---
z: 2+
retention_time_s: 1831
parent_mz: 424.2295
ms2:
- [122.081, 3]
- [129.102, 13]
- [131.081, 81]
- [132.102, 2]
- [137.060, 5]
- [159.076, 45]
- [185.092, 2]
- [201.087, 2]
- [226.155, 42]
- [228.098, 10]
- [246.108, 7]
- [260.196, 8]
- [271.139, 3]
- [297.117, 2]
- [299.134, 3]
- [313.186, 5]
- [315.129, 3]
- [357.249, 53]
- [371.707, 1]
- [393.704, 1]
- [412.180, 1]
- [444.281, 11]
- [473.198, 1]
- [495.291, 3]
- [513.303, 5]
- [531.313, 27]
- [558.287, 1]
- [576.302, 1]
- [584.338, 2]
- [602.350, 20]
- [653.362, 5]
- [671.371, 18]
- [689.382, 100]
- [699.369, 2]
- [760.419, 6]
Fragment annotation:
| m/z | ion |
|---|---|
| 131.08 | a2 |
| 132.10 | y1 |
| 159.08 | b2 |
| 185.09 | internal SP |
| 226.16 | internal PK |
| 228.10 | b3-18 |
| 246.11 | b3 |
| 260.20 | y2 |
| 299.13 | b4-18 |
| 313.19 | internal SPK |
| 357.25 | y3 |
| 371.71 | y8-18^2+ |
| 444.28 | y4 |
| 473.20 | b6-18 |
| 513.30 | y5-18 |
| 531.31 | y5 |
| 584.34 | y6-18 |
| 602.35 | y6 |
| 671.37 | y7-18 |
| 689.38 | y7 |
| 760.42 | y8 |
Rank 1: SASASSPKL
Probability: 0.99
Alternative assignments: -
Modified residues: none
Elemental formula: C35H62N10O14
Calculated monoisotopic mass: 846.4447 Da
Precursor error: -0.3 ppm
Backbone bonds with an ion: 8 of 8
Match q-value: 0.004
Source protein: Chromobox protein homolog 6 (CBX6, O95503)
Position in protein: 102-110
Protein's organism: Homo sapiens
Measured neutral mass: 846.444 Da
Order not shown by the fragments: none

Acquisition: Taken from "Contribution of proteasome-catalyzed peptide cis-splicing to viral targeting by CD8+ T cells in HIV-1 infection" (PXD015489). Organism(s): Homo sapiens. Sample conditions: strain: CD4.221 HLA-C*03:03 transfectant; material: B cell line cells; treatment: HIV-1 NL4-3 infection; extract: HLA class I-bound peptides (W6/32 immunoprecipitation). The spectra come from peptides that were not subjected to protease digestion. For these measurements the instrument was Orbitrap Fusion Lumos.